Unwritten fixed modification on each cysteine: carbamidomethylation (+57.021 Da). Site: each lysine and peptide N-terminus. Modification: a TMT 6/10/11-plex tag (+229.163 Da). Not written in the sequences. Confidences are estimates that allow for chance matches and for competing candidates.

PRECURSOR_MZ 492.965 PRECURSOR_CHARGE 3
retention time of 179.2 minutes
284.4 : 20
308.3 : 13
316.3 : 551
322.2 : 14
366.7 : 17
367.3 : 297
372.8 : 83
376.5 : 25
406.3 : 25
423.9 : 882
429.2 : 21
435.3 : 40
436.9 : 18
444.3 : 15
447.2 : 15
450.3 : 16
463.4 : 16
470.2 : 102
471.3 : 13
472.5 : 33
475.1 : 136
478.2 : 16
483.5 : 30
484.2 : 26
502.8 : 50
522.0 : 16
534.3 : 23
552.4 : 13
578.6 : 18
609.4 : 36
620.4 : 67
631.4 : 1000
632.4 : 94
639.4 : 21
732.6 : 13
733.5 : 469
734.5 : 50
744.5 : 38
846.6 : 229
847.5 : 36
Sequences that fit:
- TAAFLLPVIM(ox)R, 99%
Modifications: oxidation on M10; Chemical formula: C66[13C]4H118N15[15N]O16S; Calculated monoisotopic mass: 1475.8737 Da; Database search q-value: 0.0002; Protein: Probable ATP-dependent RNA helicase DDX59 (DDX59, Q5T1V6); Protein positions: 254-264; Observed mass: 1475.873 Da; Order not fixed by the main ion series: T1-A3, I9-R11
Fragment annotation:
631.4	y5
423.9	b6^2+
316.3	y5^2+
733.5	b5
367.3	b5^2+
846.6	b6
632.4	y5 M+1
372.8	y6^2+
620.4	b4
734.5	b5 M+1
502.8	y8^2+
435.3	y3
744.5	y6
847.5	b6 M+1
472.5	b7^2+
534.3	y4
429.2	y7^2+

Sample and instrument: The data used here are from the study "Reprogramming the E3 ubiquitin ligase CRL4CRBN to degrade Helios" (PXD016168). Taxonomy: Homo sapiens. Experimental condition: run type: fraction series; strain: Jurkat; material: cells; health: T-cell acute lymphoblastic leukemia cell line; time: 4 hours; tmt channels: vehicle (DMSO) x3, ALV1 1 µM, ALV2 1 µM; fraction: 22. Digestion was done with trypsin. Instrument used: Orbitrap Fusion Lumos. Fragmentation used: CID. Expect fragment mass errors of up to 0.5 m/z.